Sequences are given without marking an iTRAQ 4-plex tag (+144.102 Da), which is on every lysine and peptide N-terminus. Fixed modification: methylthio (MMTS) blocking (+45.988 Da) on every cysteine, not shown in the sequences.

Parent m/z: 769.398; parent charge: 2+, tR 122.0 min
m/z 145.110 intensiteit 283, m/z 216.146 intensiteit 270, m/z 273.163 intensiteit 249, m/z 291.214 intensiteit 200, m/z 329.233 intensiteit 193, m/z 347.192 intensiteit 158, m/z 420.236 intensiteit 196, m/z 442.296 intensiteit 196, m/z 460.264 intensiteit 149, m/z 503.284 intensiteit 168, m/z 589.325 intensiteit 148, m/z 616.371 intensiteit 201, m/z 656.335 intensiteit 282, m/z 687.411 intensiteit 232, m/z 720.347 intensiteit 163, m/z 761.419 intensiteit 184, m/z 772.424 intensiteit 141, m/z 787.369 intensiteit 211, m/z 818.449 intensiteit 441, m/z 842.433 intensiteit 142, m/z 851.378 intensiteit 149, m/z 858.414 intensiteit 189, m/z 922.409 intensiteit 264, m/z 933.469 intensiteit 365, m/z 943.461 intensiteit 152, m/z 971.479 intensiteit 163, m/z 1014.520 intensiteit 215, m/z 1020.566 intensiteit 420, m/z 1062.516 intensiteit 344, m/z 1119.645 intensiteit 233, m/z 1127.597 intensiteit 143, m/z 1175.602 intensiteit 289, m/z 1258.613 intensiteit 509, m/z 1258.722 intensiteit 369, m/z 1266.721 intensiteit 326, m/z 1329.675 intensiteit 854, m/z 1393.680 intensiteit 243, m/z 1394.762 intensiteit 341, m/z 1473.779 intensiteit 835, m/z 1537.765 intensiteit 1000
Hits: {"AM[Oxidation]LEDMAILTGGR": "confident"}
PTMs: oxidation on M2; Elemental formula: C61[13C]3H112N17[15N]O21S2; Calculated mass: 1536.7762 Da; Explained intensity: 42%; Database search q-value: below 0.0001; Organism: Acidithiobacillus ferrooxidans
Interpreted peaks:
1537.765 prec+
818.449 y8+
933.469 y9+
1062.516 y10+
1175.602 y11+
145.110 tag ion
656.335 b5-CH4SO+
216.146 b1+
922.409 b7+
687.411 y7+
787.369 b6-CH4SO+
616.371 y6+
858.414 b7-CH4SO+
503.284 y5+
720.347 b5+
851.378 b6+

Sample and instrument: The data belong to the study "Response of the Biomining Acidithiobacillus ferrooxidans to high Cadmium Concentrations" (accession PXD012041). The sample was sourced from Acidithiobacillus ferrooxidans ATCC 53993. Experimental condition: strain: ATCC 53993; material: cells; itraq mix: control (114), adapted to 100 mM CdSO4 (115), 60 min shock in 75 mM CdSO4 (116). The digestion used trypsin. The instrument used was TripleTOF 5600.